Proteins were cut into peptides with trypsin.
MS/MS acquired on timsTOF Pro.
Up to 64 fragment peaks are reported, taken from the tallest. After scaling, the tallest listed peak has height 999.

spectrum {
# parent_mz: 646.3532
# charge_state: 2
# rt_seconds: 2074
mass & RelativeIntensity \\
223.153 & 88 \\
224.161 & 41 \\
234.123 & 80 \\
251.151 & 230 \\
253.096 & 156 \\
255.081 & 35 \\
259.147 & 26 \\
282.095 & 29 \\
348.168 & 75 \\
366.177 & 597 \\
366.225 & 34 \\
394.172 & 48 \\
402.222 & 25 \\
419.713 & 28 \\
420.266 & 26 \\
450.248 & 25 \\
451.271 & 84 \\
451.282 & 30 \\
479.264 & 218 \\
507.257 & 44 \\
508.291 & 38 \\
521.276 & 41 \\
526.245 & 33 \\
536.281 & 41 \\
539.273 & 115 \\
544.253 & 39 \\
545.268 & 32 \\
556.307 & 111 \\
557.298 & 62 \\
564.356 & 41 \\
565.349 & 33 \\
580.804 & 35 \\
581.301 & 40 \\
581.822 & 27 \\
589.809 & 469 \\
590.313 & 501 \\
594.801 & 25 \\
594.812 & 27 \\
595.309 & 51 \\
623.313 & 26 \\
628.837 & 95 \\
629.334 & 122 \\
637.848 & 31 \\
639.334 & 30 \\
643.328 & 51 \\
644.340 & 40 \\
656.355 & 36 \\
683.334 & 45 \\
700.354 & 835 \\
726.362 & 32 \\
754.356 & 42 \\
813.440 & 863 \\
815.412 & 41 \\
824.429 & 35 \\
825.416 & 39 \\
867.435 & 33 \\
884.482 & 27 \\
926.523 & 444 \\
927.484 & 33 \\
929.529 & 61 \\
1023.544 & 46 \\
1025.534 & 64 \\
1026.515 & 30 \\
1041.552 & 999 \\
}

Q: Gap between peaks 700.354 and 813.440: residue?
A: The match is leucine or isoleucine (L/I): gap 113.086, residue mass 113.084.

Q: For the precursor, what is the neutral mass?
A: In daltons, 1290.692, from (m/z − 1.00728) × 2.

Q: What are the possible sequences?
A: LHDILGSHMLR
Conf.: 99%
Alternative assignments: none close

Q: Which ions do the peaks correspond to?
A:
* 223.15 = a2
* 251.15 = b2
* 253.10 = internal HD
* 348.17 = b3-H2O
* 366.18 = b3
* 402.22 = y3-NH3
* 479.26 = b4
* 521.28 = y9(2+)
* 539.27 = y4-NH3
* 556.31 = y4
* 580.80 = y10-H2O(2+)
* 581.30 = y10-NH3(2+)
* 589.81 = y10(2+)
* 590.31 = y10(2+) isotope
* 643.33 = y5
* 683.33 = y6-NH3
* 700.35 = y6
* 813.44 = y7
* 926.52 = y8
* 1023.54 = y9-H2O
* 1041.55 = y9

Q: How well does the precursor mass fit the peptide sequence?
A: The m/z calculates to 646.3506, so the error is +4.0 ppm.

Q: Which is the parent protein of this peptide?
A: Uncharacterized protein (EDS130_LOCUS11698, A0A814CD65, Adineta ricciae), residues 932 to 942; it is shared, with other genes numbering 18.